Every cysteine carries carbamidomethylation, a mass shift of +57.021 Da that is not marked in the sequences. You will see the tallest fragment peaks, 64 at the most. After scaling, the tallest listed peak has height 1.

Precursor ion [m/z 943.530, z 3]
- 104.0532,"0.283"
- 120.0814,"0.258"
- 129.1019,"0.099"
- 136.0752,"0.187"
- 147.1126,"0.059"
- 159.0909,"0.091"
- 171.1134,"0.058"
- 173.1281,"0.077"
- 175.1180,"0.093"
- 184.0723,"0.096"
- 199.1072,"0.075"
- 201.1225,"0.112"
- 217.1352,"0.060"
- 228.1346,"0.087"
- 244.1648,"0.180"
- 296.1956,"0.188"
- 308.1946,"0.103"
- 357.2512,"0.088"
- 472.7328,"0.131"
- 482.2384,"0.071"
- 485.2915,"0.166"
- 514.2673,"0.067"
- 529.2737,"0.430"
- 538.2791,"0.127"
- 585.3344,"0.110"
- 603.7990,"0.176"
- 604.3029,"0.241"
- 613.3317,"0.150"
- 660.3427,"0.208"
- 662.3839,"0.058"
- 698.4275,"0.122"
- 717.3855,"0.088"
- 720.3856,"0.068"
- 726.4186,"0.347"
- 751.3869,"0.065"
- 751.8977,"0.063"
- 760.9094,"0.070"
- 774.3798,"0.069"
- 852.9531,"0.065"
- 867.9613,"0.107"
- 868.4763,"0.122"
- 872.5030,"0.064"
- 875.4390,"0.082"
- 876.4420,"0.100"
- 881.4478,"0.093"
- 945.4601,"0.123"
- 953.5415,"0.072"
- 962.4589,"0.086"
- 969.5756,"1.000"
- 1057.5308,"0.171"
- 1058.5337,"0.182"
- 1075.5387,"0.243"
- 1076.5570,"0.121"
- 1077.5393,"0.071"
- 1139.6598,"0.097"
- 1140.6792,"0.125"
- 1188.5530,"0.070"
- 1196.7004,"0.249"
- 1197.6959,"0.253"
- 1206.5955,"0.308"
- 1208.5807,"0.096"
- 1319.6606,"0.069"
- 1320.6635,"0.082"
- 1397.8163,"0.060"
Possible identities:
- TPAMLTM[+15.9949]ISLMLLSLGGLPPLTGFLPK, 90%
- TPAM[+15.9949]LTMISLMLLSLGGLPPLTGFLPK, 5%
The site of the modification is ambiguous.
Mods: oxidation on M7
Elemental formula: C131H222N28O34S3
Calculated mass: 2827.5665 Da
Intensity explained: 49%
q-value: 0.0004
Residues whose order the peaks leave open: T1-P2, A3-L5, T6-I8, L13-L15, G16-L18, P19-L21, T22-F24
What each peak is for the first candidate: 147.1126 = y1; 244.1648 = y2; 357.2512 = y3; 662.3839 = y6; 969.5756 = y9; 485.2915 = y9^2; 1196.7004 = y12; 199.1072 = b2; 514.2673 = b5; 875.4390 = b8; 962.4589 = b9; 1075.5387 = b10; 1206.5955 = b11; 1319.6606 = b12; 129.1019 = y1-H2O; 1057.5308 = b10-H2O; 171.1134 = a2; 228.1346 = int. LGG; 308.1946 = int. LPP; 613.3317 = int. PPLTGF; 104.0532 = imm(M); 120.0814 = imm(F); 1058.5337 = b10-H2O M+1; 1197.6959 = y12 M+1; 1320.6635 = b12 M+1

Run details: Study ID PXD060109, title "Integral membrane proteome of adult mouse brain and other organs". The sample originates from Mus musculus. Sample details: genotype: wild type; material: heart; extract: integral membrane fraction (carbonate-extracted); time: adult. The proteins were cleaved with trypsin.